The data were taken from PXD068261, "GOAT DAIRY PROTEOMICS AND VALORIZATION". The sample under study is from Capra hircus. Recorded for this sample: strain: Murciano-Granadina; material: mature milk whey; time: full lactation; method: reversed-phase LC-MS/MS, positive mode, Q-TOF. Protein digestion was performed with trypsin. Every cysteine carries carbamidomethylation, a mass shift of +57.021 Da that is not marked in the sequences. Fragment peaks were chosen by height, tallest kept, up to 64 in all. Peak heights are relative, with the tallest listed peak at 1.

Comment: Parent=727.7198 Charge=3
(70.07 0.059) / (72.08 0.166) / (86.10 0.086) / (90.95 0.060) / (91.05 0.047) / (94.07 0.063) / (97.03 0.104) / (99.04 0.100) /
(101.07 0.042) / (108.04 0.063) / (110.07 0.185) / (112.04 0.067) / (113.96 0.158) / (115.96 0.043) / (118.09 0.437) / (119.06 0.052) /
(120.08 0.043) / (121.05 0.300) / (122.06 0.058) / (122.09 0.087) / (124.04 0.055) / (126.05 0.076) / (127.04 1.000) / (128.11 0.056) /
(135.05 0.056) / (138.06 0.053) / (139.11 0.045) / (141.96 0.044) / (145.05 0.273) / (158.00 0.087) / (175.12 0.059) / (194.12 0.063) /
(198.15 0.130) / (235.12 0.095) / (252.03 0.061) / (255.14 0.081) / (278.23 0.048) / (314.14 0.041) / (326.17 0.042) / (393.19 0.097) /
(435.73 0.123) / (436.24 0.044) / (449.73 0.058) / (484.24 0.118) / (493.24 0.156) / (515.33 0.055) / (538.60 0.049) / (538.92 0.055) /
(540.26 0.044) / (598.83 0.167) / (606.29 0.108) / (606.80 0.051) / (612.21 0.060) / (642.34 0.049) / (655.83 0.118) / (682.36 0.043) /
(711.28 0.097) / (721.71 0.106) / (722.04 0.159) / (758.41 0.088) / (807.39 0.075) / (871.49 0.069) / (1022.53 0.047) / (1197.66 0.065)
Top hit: HPIN(+0.98)HQGLSPEVLNENLLR
Estimated confidence: fair
Alternatives: HPINHQ(+0.98)GLSPEVLNENLLR, speculative
The doubt is over which residue is modified.
Neutral mass: 2180.138 Da
Interpreted peaks (first sequence):
* 110.07 = H immonium
* 598.83 = y10^2
* 72.08 = V immonium
* 722.04 = parent-17^3
* 493.24 = b9^2
* 484.24 = b9-18^2
* 655.83 = b12^2
* 606.29 = b11^2
* 721.71 = parent-18^3
* 393.19 = b7^2
* 235.12 = b2
* 758.41 = y6
* 86.10 = L/I immonium
* 871.49 = y7
* 70.07 = P immonium
* 175.12 = y1
* 449.73 = b8^2
* 515.33 = y4
* 642.34 = y11^2
* 1022.53 = y18^2
* 436.24 = y7^2
* 101.07 = Q immonium